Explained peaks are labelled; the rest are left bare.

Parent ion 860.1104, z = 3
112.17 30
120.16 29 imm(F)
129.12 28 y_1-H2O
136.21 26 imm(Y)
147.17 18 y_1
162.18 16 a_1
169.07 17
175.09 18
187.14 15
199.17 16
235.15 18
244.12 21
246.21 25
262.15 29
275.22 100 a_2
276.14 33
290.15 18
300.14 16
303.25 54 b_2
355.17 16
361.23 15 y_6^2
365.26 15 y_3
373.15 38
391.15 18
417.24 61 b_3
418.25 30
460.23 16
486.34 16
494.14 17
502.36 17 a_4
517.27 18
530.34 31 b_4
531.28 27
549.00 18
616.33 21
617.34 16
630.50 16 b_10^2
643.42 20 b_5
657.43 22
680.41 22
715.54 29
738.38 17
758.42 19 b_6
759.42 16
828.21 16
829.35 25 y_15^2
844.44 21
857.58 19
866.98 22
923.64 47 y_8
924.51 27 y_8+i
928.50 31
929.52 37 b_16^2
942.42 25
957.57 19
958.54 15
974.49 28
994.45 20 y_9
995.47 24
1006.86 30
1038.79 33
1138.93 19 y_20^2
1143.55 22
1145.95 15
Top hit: [Delta:H(2)C(2)]-YLNLLDYSHNVLLASDVEQFAK
Reliability: good
Modified residues: an acetaldehyde adduct on the N-terminus; Calculated mass: 2577.3115 Da; Precursor error: -0.8 ppm; Matched intensity: 41%; Backbone bonds with an ion: 12 of 21; Observed mass: 2577.309 Da

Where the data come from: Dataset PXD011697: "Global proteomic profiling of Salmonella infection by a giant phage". Sample details: organism: Salmonella enterica serovar Typhimurium; material: cells; medium: M9CA medium with glucose. enzyme=trypsin. Spectra from Orbitrap Fusion Lumos. Fragment masses are of low resolution, good to about 0.5 m/z.